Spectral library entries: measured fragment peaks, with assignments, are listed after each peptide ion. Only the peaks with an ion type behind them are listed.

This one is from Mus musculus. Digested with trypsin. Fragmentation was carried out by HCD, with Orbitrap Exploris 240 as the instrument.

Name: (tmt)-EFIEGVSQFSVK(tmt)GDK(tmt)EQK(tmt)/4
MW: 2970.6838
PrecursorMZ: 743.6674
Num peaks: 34
120.079 304 imm. F
230.166 999 cleaved tag
331.212 103 a1
359.207 248 b1
376.270 252 y1
478.279 69 a2
495.814 375 y4 2+
504.327 171 y2
506.273 329 b2
569.344 95 y9 3+
591.361 93 a3
618.367 102 y10 3+
619.356 354 b3
633.365 123 y3
690.060 106 y12 3+
739.163 72 prec-H2O 4+
739.417 139 prec-NH3 4+
739.665 109 prec-NH3 4+ 13C
748.395 351 b4
760.463 123 y7 2+
805.415 485 b5
809.996 68 y8 2+
853.511 178 y9 2+
871.824 60 y17 3+
876.493 64 a6
904.484 214 b6
927.043 201 y10 2+
990.619 124 y4
991.072 87 y11 2+
991.508 233 b7
1034.588 225 y12 2+
1112.631 101 y14 2+
1119.569 107 b8
1162.669 112 y6
ID confidence: 0.99

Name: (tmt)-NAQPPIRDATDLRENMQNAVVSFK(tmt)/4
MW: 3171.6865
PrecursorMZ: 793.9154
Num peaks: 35
120.079 68 imm. F
230.167 329 cleaved tag
344.208 120 b1
376.270 230 y1
415.244 140 b2
503.797 57 b7 2+
515.306 79 a3
523.336 209 y2
543.301 697 b3
561.309 172 b8 2+
610.367 677 y3
704.861 999 b11 2+
709.433 566 y4
761.402 113 b12 2+
765.377 127 b18 3+
789.054 97 b19 3+
789.662 86 prec-NH3 4+
789.911 120 prec-NH3 4+ 13C
808.499 185 y5
822.077 149 b20 3+
830.939 103 b13-NH3 2+
877.454 49 y21 3+
877.788 102 y21 3+ 13C
879.535 115 y6
882.971 768 y13 2+
884.110 69 b22 3+
895.458 108 b14-NH3 2+
952.478 184 b15-NH3 2+
993.579 98 y7
1017.999 99 b16-NH3 2+
1082.027 50 b17-NH3 2+
1174.571 67 b19-NH3 2+
1183.074 66 b19 2+
1232.612 68 b20 2+
1408.711 152 b11
ID confidence: 0.99